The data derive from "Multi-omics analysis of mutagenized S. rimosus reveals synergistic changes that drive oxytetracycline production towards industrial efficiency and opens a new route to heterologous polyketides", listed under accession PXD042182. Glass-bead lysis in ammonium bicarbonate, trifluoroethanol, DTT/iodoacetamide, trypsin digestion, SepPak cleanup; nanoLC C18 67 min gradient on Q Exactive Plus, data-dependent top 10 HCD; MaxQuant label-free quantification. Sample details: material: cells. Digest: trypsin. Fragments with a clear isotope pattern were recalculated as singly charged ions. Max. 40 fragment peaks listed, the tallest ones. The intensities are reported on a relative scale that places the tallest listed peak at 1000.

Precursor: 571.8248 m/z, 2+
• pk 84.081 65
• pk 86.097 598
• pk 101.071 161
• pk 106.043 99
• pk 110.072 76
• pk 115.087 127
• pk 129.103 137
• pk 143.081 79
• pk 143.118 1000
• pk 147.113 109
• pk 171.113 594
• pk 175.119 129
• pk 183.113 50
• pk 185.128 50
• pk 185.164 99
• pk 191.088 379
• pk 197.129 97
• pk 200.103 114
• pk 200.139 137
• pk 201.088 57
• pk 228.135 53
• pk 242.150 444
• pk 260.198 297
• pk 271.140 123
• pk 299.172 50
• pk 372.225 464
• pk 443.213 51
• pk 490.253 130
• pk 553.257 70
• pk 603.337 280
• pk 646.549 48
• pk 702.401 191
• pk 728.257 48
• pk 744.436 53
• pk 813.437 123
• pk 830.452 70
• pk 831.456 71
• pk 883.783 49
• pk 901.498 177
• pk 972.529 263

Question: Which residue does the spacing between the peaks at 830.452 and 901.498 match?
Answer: They sit 71.046 apart, and that matches alanine (A) (residue mass 71.037).

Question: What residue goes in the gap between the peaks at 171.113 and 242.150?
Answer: The distance between the peaks is 71.037, which fits the residue mass of alanine (A), 71.037.

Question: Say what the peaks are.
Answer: 84.081 = Imm-K-NH3, 86.097 = Imm-L/I, 101.071 = Imm-Q, 115.087 = AA-CO internal, 129.103 = y1-H2O, 143.081 = AA internal, 143.118 = a2, 147.113 = y1, 171.113 = b2, 185.128 = IA internal, 200.103 = AQ internal, 200.139 = QV-CO internal, 228.135 = QV internal, 242.150 = b3, 260.198 = y2, 271.140 = AAQ internal, 299.172 = AQV internal, 443.213 = VIDD internal, 490.253 = y4, 603.337 = y5, 702.401 = y6, 813.437 = y7-NH3, 830.452 = y7, 831.456 = y7 iso1, 901.498 = y8, 972.529 = y9

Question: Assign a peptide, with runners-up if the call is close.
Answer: {"GIAAQVIDDIK": 0.99}

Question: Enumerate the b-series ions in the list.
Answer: b2 and b3.

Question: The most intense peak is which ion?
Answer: The annotation at m/z 143.118 is a2, which stands for the first 2 residues (GI), charge 1+, minus CO.